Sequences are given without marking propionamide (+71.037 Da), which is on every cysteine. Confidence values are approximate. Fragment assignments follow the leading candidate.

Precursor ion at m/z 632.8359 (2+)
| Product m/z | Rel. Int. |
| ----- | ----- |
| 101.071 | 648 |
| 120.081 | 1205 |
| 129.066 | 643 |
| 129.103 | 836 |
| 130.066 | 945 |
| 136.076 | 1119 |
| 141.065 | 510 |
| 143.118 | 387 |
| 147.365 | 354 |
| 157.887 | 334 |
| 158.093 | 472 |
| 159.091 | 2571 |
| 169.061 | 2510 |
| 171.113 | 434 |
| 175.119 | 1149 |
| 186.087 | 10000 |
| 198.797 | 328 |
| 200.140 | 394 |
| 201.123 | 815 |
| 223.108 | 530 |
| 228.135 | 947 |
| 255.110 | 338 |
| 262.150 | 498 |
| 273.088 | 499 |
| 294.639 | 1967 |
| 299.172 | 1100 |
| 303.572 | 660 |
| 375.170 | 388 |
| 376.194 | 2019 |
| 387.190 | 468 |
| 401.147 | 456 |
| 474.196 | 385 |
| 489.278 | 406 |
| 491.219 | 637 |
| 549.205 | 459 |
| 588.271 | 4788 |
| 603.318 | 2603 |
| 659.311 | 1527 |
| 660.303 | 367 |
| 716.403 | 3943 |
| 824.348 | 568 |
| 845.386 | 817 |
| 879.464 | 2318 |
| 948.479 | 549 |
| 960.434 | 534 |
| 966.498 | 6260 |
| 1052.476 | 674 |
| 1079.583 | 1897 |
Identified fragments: 175.119 = y(1) | 262.150 = y(2) | 376.194 = y(3) | 489.278 = y(4) | 603.318 = y(5) | 716.403 = y(6) | 879.464 = y(7) | 966.498 = y(8) | 1079.583 = y(9) | 186.087 = b(2) | 299.172 = b(3) | 169.061 = b(2)-17 | 158.093 = a(2) | 200.140 = internal IN-28 | 201.123 = internal IS | 228.135 = internal IN | 101.071 = imm(Q) | 136.076 = imm(Y)
Top hit: GQISYINLNSR
Chance of being right: 99%
Also possible: none
Mods: none | Chemical formula: C54H89N17O18 | Calculated mass: 1263.6571 Da | Error: +0.1 ppm | Backbone bonds with an ion: 9 of 10 | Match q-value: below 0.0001 | Measured neutral mass: 1263.657 Da | Order not shown by the fragments: G1-Q2

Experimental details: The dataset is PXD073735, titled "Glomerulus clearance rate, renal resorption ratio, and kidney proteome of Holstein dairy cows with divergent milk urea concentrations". Biological source: Bos taurus. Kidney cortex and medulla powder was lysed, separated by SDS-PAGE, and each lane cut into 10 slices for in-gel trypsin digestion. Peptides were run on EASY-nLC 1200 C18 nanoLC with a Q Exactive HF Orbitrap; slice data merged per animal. Conditions of this sample: strain: German Holstein; material: kidney cortex and medulla; medium: total mixed ration, 15% crude protein. The proteins were cleaved with trypsin. Recorded on Q Exactive HF.